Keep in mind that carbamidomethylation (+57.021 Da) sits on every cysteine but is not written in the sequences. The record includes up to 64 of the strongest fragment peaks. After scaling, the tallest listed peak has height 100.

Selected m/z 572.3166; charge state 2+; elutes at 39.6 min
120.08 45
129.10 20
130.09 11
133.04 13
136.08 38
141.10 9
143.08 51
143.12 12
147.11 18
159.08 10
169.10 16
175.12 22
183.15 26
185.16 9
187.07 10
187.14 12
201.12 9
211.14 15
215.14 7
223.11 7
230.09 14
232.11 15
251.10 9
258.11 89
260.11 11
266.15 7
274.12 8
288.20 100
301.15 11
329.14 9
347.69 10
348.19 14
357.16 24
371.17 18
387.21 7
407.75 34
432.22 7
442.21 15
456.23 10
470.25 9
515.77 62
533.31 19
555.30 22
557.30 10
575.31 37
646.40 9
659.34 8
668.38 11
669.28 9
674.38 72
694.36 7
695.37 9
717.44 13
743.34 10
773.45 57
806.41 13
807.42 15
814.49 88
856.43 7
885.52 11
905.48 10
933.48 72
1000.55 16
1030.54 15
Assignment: LPCVVTADLR
Assignment confidence: secure, 99%
Alternative assignments: none in contention
Molecular formula: C49H86N14O15S
Theoretical neutral mass: 1142.6118 Da
Error: +6.0 ppm
Cleavages seen: 7 of 9
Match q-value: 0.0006
Precursor neutral mass: 1142.619 Da
Marked peaks: 133.04 is imm(C(cam)), 175.12 is y1, 183.15 is a2, 211.14 is b2, 288.20 is y2, 357.16 is int(PCV), 371.17 is b3, 456.23 is int(PCVV), 470.25 is b4, 515.77 is y9^2, 557.30 is y5-H2O, 575.31 is y5, 674.38 is y6, 773.45 is y7, 856.43 is b8, 933.48 is y8, 1030.54 is y9

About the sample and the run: Protein digestion was performed with trypsin. Fragmentation: HCD; instrument: LTQ Orbitrap.